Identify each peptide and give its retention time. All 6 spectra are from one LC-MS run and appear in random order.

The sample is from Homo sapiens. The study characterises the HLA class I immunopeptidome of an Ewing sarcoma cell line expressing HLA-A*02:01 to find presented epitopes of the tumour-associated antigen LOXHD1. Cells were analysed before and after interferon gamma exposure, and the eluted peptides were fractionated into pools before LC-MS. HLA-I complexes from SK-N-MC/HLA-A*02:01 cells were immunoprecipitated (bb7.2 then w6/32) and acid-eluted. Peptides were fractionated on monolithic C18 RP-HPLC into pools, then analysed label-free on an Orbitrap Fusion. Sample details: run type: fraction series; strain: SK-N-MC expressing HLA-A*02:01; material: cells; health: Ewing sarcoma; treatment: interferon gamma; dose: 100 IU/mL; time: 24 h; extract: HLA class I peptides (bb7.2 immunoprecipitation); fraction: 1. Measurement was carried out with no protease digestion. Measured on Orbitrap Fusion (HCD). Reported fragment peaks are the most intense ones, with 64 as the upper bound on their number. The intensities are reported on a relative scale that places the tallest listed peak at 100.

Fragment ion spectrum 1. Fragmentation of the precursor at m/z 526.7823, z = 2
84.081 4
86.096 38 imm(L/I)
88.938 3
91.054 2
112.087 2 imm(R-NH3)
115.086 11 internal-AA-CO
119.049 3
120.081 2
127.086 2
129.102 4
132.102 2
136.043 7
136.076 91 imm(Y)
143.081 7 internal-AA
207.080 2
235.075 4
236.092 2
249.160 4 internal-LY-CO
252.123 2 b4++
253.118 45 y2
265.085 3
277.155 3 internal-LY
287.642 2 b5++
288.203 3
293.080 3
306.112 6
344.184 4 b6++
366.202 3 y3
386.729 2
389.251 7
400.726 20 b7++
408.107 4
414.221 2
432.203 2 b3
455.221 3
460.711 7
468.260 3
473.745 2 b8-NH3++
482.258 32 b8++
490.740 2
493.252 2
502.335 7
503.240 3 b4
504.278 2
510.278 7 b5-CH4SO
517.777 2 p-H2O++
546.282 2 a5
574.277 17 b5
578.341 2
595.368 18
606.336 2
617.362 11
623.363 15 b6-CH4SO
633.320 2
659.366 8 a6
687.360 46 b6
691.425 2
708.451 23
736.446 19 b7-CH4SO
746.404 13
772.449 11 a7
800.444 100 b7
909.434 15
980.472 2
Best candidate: RM(+15.99)QAALLYA, probability 0.99
RT: 49.5 min

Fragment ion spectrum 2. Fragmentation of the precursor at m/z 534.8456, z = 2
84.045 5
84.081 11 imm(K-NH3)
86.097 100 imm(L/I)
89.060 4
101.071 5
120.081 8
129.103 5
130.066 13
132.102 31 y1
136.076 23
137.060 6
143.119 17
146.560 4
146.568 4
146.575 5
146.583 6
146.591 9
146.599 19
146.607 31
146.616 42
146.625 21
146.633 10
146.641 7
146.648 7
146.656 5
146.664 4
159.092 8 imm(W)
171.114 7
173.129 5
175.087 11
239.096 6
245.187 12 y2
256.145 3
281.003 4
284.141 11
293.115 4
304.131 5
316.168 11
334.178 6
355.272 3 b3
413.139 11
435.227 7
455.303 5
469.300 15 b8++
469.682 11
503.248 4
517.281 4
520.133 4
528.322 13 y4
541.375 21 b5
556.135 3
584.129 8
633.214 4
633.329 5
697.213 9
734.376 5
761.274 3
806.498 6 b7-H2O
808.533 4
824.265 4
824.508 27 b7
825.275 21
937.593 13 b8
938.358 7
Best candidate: KLLSVPWLL, probability 0.98
RT: 104.5 min

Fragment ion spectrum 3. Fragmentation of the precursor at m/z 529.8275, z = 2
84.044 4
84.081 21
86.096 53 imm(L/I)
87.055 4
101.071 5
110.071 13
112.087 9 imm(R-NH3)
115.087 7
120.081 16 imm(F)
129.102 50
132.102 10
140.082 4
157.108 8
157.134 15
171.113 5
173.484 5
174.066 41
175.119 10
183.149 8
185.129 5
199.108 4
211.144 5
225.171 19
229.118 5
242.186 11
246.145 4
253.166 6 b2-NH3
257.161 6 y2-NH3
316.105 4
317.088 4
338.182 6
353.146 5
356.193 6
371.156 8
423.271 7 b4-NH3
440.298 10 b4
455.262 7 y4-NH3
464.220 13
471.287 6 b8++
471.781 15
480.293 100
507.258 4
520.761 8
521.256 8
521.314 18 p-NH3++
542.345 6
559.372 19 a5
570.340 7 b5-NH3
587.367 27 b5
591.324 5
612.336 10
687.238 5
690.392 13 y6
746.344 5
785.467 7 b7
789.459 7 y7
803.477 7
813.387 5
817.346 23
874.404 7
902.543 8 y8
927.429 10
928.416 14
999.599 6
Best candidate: RLVAFPTRV, probability 0.99
RT: 55.7 min

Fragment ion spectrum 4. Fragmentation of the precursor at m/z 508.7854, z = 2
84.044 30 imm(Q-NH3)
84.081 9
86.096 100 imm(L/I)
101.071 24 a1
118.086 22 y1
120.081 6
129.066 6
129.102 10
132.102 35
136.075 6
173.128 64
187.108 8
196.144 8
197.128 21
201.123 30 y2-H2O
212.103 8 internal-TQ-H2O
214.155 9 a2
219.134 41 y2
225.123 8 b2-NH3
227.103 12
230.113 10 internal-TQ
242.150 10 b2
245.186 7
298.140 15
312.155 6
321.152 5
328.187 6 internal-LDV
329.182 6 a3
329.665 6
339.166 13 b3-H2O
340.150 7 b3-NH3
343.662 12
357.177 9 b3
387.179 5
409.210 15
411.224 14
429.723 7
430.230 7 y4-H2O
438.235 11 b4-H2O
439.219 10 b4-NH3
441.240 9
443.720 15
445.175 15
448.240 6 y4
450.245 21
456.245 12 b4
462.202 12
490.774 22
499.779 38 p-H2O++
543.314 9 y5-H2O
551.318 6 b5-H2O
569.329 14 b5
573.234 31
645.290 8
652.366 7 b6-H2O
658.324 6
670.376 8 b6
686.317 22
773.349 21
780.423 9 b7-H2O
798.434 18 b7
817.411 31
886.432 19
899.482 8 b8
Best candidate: QLDVLTQTV, probability 0.99
Further peaks fit a co-eluting peptide: SLPEAM(+15.99)QLL, 2+, precursor 509.27. Ions: y1 132.10, y2 245.19, b6 645.29, b7 773.35, y7 817.41, b8 886.43
RT: 76.5 min

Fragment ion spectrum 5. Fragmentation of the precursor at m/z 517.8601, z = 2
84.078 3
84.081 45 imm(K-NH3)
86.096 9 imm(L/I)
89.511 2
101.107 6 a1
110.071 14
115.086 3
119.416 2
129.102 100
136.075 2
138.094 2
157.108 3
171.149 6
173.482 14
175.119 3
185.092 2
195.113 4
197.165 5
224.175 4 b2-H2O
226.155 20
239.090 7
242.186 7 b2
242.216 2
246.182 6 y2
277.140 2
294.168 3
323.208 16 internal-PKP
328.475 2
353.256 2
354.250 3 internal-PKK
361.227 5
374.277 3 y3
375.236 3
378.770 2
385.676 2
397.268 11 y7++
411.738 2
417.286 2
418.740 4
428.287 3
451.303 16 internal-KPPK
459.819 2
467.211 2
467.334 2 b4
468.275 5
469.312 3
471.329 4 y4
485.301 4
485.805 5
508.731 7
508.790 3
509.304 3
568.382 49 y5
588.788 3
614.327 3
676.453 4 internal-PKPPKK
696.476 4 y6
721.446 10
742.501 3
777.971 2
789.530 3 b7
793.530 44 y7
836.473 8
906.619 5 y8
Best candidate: KLPKPPKKV, probability 0.99
RT: 23.3 min

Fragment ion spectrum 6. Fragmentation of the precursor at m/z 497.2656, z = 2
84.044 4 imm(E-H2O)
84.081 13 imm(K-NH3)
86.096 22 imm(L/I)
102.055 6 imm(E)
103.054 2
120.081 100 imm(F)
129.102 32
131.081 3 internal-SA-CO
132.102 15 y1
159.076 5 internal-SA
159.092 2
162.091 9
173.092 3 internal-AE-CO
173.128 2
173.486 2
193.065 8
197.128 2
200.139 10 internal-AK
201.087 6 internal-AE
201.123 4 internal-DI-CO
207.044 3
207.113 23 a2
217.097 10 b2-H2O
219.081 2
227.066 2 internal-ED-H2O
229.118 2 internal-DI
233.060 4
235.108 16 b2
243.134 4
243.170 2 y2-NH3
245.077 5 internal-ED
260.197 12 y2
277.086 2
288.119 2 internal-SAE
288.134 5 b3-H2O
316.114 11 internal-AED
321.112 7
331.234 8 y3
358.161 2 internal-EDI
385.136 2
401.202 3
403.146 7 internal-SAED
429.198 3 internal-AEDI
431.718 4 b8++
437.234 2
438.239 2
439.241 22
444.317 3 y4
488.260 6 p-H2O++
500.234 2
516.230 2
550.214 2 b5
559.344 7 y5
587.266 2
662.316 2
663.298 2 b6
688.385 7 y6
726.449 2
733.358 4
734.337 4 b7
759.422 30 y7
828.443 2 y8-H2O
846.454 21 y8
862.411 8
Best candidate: FSAEDIAKI, probability 0.99
RT: 69.7 min